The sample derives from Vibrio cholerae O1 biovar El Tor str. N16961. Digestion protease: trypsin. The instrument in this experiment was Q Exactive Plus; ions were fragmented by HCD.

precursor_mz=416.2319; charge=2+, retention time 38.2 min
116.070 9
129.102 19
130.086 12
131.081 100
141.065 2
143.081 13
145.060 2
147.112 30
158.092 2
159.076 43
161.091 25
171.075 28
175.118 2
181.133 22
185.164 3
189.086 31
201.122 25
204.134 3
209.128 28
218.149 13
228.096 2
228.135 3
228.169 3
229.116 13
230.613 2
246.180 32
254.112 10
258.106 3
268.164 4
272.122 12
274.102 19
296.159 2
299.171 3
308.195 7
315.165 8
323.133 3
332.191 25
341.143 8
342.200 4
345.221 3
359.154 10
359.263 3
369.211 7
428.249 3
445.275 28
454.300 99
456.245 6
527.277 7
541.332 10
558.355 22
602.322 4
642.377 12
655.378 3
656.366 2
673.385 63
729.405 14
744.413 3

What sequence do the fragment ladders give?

The precursor at m/z 416.2319, charge 2+, has a neutral mass of 830.449 Da.

y series read C-terminus first; origin at water plus a proton (19.018):
y1 147.112: +128.094 = K
y2 218.149: +71.037 = A
y3 332.191: +114.042 = N
y4 445.275: +113.084 = L/I
y5 558.355: +113.080 = L/I
y6 673.385: +115.030 = D
Mass difference, last y ion to MH+: 158.07 = a gap, perhaps A + S, or G + T

b series, N-terminal end first, starting from the mass of a proton (1.007):
b2 159.076: +158.069 = a gap, perhaps A + S, or G + T
b3 274.102: +115.026 = D

Result: [158.069 Da]DLLNAK, incomplete where a mass is shown. Each L may be isoleucine.

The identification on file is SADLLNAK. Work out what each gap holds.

SA accounts for the 158.069 gap (calc. 158.069).
Its calculated mass is 830.450 Da, and the precursor gives 830.449.

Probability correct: 99%
Marked peaks: 147.112 = y1, 218.149 = y2, 332.191 = y3, 445.275 = y4, 558.355 = y5, 673.385 = y6, 159.076 = b2, 274.102 = b3, 129.102 = y1-H2O, 130.086 = y1-NH3, 201.122 = y2-NH3, 315.165 = y3-NH3, 428.249 = y4-NH3, 541.332 = y5-NH3, 655.378 = y6-H2O, 141.065 = b2-H2O, 131.081 = a2, 228.135 = internal LN, 229.116 = internal DL, 299.171 = internal LNA, 342.200 = internal DLL, 456.245 = internal DLLN